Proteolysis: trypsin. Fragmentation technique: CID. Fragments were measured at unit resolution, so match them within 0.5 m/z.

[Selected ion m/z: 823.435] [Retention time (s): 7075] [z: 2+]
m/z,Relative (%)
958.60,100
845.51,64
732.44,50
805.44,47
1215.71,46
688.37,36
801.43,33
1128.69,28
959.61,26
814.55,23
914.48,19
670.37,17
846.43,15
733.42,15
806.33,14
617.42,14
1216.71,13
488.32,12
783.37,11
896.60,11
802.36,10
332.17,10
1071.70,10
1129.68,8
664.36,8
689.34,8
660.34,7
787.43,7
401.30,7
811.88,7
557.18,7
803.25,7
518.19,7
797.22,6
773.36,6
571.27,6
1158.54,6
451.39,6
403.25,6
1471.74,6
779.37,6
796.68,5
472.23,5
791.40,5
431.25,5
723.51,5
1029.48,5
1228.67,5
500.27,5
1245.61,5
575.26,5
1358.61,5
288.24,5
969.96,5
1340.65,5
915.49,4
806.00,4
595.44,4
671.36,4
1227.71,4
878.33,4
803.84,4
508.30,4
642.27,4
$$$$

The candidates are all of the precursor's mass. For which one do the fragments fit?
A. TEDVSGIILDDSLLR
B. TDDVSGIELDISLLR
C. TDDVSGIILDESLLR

C; TDDVSGIILDESLLR. The number of matched b and y ions is 8 for A, 17 for B and 23 for C.

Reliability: 99%
Peak annotations: 958.60 y(8), 845.51 y(7), 732.44 y(6), 1215.71 y(11), 688.37 b(7), 801.43 b(8), 1128.69 y(10), 959.61 y(8) isotope, 814.55 precursor-H2O++, 914.48 b(9), 670.37 b(7)-H2O, 846.43 y(7) isotope, 733.42 y(6) isotope, 617.42 y(5), 1216.71 y(11) isotope, 488.32 y(4), 783.37 b(8)-H2O, 896.60 b(9)-H2O, 802.36 b(8) isotope, 332.17 b(3), 1071.70 y(9), 1129.68 y(10) isotope, 689.34 b(7) isotope, 660.34 a(7), 401.30 y(3), 557.18 b(6)-H2O, 518.19 b(5), 1158.54 b(11), 403.25 a(4), 1471.74 b(14), 431.25 b(4), 1029.48 b(10), 500.27 b(5)-H2O, 1245.61 b(12), 575.26 b(6), 1358.61 b(13), 288.24 y(2), 1340.65 b(13)-H2O, 915.49 b(9) isotope, 671.36 b(7)-H2O isotope, 1227.71 b(12)-H2O